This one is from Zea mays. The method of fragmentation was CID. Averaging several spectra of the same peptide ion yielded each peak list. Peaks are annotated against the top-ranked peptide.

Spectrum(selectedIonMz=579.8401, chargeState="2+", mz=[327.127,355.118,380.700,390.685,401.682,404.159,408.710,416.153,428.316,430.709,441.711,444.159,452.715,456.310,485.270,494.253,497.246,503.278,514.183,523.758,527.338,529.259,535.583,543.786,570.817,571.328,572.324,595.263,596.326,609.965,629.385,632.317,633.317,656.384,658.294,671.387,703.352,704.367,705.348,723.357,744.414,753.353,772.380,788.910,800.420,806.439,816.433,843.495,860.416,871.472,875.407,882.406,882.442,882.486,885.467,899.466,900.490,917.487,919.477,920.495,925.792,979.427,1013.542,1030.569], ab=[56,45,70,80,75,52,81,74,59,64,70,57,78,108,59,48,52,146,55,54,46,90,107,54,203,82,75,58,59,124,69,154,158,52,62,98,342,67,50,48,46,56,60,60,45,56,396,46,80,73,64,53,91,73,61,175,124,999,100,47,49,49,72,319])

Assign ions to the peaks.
{"503.278": "y4", "632.317": "y5 +E", "703.352": "y6 +A", "816.433": "y7 +L", "408.710": "y7(2+)", "917.487": "y8 +T", "1030.569": "y9 +L", "456.310": "b4", "527.338": "b5 +A", "656.384": "b6 +E", "899.466": "b8 +NE", "485.270": "y4-H2O", "1013.542": "y9-NH3", "882.442": "b8-NH3", "428.316": "a4", "871.472": "a8", "570.817": "precursor-H2O(2+)", "571.328": "precursor-NH3(2+)", "444.159": "int AENE", "704.367": "y6+i"}

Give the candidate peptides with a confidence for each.
KLTLAENELK
P(correct): 0.99
Close rivals: nothing close

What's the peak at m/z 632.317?
The ion y5 accounts for m/z 632.317: the last 5 residues (ENELK), charge 1+.

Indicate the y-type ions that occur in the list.
y4, y5, y6, y7, y8 and y9.

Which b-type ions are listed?
b4, b5, b6 and b8.

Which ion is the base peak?
The ion y8 gives the peak at m/z 917.487; it corresponds to the last 8 residues (TLAENELK), charge 1+.